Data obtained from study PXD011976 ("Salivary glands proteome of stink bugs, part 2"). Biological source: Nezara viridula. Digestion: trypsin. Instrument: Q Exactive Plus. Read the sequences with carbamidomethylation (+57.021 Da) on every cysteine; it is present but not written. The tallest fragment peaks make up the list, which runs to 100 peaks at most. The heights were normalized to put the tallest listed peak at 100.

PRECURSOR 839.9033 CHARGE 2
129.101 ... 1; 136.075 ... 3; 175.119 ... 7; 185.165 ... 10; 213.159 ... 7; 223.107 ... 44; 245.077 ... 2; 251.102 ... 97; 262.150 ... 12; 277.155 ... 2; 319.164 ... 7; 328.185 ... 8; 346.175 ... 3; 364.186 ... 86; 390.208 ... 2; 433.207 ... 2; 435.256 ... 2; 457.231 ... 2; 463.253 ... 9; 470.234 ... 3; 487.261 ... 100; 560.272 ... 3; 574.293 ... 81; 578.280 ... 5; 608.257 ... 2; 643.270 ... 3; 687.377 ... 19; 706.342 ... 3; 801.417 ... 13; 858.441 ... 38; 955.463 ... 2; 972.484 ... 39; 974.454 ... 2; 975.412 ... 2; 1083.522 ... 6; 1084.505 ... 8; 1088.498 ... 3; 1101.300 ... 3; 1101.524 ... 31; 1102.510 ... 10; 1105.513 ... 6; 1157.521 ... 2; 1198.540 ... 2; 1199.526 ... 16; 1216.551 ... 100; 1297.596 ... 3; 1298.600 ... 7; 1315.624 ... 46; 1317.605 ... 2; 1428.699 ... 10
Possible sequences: {"SYLVDENGNLSPQSR": "99%"}
Elemental formula: C70H111N21O27; Calculated mass: 1677.7958 Da; Precursor mass error: -2.3 ppm; Share of listed intensity explained: 95%; Backbone bonds with an ion: 13 of 14; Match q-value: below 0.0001; From protein: Citrate transport protein (NEZAVI_LOCUS4857, A0A9P0H4C8); Residues: 123-137; Observed mass: 1677.792 Da; Residues the ladder does not order: S1-Y2
Fragment matches:
ion	m/z
Y immonium	136.075
y1	175.119
internal LV-28	185.165
internal LV	213.159
a2	223.107
internal DE	245.077
b2	251.102
y2	262.150
internal YL	277.155
internal LVD	328.185
b3-18	346.175
b3	364.186
y3	390.208
a4	435.256
internal LVDE	457.231
b4	463.253
y4-17	470.234
y4	487.261
b5-18	560.272
y5	574.293
b5	578.280
y6	687.377
y13-17^2	706.342
y7	801.417
y8	858.441
y9-17	955.463
y9	972.484
y10-18	1083.522
y10-17	1084.505
y10	1101.524
b10	1105.513
y11-18	1198.540
y11-17	1199.526
y11	1216.551
y12-17	1298.600
y12	1315.624
y13	1428.699